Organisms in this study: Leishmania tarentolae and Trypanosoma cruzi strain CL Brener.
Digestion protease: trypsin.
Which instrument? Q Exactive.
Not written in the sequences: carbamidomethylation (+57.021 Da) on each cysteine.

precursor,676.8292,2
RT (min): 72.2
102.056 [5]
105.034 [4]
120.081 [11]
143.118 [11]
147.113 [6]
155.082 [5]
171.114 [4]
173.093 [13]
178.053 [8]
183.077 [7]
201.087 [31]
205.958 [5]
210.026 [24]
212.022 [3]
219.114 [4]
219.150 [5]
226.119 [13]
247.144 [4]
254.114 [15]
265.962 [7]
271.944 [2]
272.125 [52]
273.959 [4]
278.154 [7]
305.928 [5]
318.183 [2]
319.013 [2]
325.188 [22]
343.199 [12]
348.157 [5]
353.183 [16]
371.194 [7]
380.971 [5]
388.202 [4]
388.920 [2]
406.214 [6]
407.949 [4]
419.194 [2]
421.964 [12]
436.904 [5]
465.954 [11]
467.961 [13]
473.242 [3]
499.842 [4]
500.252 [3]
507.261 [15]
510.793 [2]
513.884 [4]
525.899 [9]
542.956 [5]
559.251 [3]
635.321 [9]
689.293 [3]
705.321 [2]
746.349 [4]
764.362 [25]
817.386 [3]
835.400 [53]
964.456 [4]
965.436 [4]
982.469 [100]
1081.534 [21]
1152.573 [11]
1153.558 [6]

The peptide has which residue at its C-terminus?
Residue: lysine (K).

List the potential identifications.
EAAVFAEQTQMK, firm

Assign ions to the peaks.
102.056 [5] a1
105.034 [4] ?
120.081 [11] F immonium
143.118 [11] int AV-28
147.113 [6] y1
155.082 [5] ?
171.114 [4] int AV
173.093 [13] a2
178.053 [8] ?
183.077 [7] b2-18
201.087 [31] b2
205.958 [5] ?
210.026 [24] ?
212.022 [3] ?
219.114 [4] int FA
219.150 [5] int VF-28
226.119 [13] ?
247.144 [4] int VF
254.114 [15] b3-18
265.962 [7] ?
271.944 [2] ?
272.125 [52] b3
273.959 [4] ?
278.154 [7] y2
305.928 [5] ?
318.183 [2] int AVF
319.013 [2] ?
325.188 [22] ?
343.199 [12] a4
348.157 [5] int FAE
353.183 [16] b4-18
371.194 [7] b4
380.971 [5] ?
388.202 [4] y3-18
388.920 [2] ?
406.214 [6] y3
407.949 [4] ?
419.194 [2] ?
421.964 [12] ?
436.904 [5] ?
465.954 [11] ?
467.961 [13] ?
473.242 [3] ?
499.842 [4] ?
500.252 [3] b5-18
507.261 [15] y4
510.793 [2] ?
513.884 [4] ?
525.899 [9] ?
542.956 [5] ?
559.251 [3] ?
635.321 [9] y5
689.293 [3] ?
705.321 [2] ?
746.349 [4] y6-18
764.362 [25] y6
817.386 [3] y7-18
835.400 [53] y7
964.456 [4] y8-18
965.436 [4] y8-17
982.469 [100] y8
1081.534 [21] y9
1152.573 [11] y10
1153.558 [6] ?

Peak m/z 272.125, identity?
m/z 272.125 is due to b3, that is, the first 3 residues (EAA), charge 1+.

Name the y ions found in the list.
y1, y2, y3, y4, y5, y6, y7, y8, y9 and y10.

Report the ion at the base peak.
That's y8 at m/z 982.469, in other words the last 8 residues (FAEQTQMK), charge 1+.